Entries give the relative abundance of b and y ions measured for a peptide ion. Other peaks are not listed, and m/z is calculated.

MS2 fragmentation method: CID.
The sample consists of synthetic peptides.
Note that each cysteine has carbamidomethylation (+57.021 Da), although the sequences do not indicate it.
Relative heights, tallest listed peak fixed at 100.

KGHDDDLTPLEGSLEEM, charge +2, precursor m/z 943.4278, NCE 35
882.40[100] <b8>
1004.46[85] <y9>
804.38[58] <b15++>
868.90[56] <b16++>
1221.57[33] <b11>
781.35[22] <b7>
1092.53[18] <b10>
879.38[17] <y16++>
794.32[16] <y7>
1105.51[16] <y10>
1478.71[12] <b14>
665.28[10] <y6>
739.86[10] <b14++>
1365.63[8] <b13>
1278.60[7] <b12>
683.32[6] <b13++>
668.26[6] <b6>
907.41[5] <y8>
1218.59[5] <y11>
1607.75[4] <b15>
553.24[4] <b5>
611.29[3] <b11++>
639.80[3] <b12++>
438.21[2] <b4>
850.87[2] <y15++>
521.23[2] <y4>
408.14[2] <y3>
608.26[2] <y5>
1333.62[2] <y12>
979.45[1] <b9>
1700.73[1] <y15>
1448.65[1] <y13>
323.18[1] <b3>
1757.75[1] <y16>
490.23[1] <b9++>
1563.67[1] <y14>
279.10[1] <y2>
546.77[1] <b10++>
1736.80[1] <b16>

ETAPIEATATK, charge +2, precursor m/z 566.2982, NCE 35
415.73[100] <y8++>
620.33[31] <y6>
830.46[28] <y8>
491.28[22] <y5>
451.25[14] <y9++>
420.25[13] <y4>
901.50[6] <y9>
319.20[6] <y3>
733.41[5] <y7>
248.16[5] <y2>
302.13[2] <b3>
399.19[1] <b4>
231.10[1] <b2>
512.27[1] <b5>
641.31[1] <b6>
985.48[1] <b10>
813.40[1] <b8>
712.35[1] <b7>
1002.55[1] <y10>
367.21[1] <y7++>
884.44[1] <b9>

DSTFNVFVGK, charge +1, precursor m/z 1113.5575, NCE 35
998.53[100] <y9>
450.27[91] <y4>
910.43[81] <b8>
811.36[72] <b7>
549.34[65] <y5>
664.29[51] <b6>
663.38[34] <y6>
911.50[27] <y8>
810.45[24] <y7>
967.45[12] <b9>
565.23[11] <b5>
451.18[3] <b4>

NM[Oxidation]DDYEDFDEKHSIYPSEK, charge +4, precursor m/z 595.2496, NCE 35
575.27[100] <y14+++>
493.91[67] <y12+++>
797.87[37] <y13++>
629.62[37] <y15+++>
623.30[34] <y5>
666.83[29] <y11++>
755.32[26] <y18+++>
460.24[23] <y4>
740.36[18] <y12++>
899.27[18] <b7>
585.90[14] <b14+++>
262.09[13] <b2>
544.79[11] <y9++>
655.20[11] <b5>
862.39[9] <y14++>
492.14[9] <b4>
480.74[8] <y8++>
609.31[8] <y10++>
784.25[8] <b6>
548.20[7] <b13+++>
736.39[7] <y6>
744.63[7] <b18+++>
363.53[6] <y9+++>
823.42[6] <y7>
519.19[5] <b12+++>
406.54[5] <y10+++>
960.48[4] <y8>
444.89[4] <y11+++>
943.93[3] <y15++>
821.80[3] <b13++>
377.11[3] <b3>
709.76[3] <b11++>
412.21[3] <y7++>
312.16[3] <y5++>
878.34[2] <b14++>
182.10[2] <y3++>
959.88[2] <b15++>
276.16[2] <y2>
1046.34[1] <b8>
368.70[1] <y6++>
1001.44[1] <y16++>
1161.37[1] <b9>
1058.95[1] <y17++>
1290.41[1] <b10>
1008.40[1] <b16++>
1217.62[1] <y10>
1418.51[1] <b11>
1088.57[1] <y9>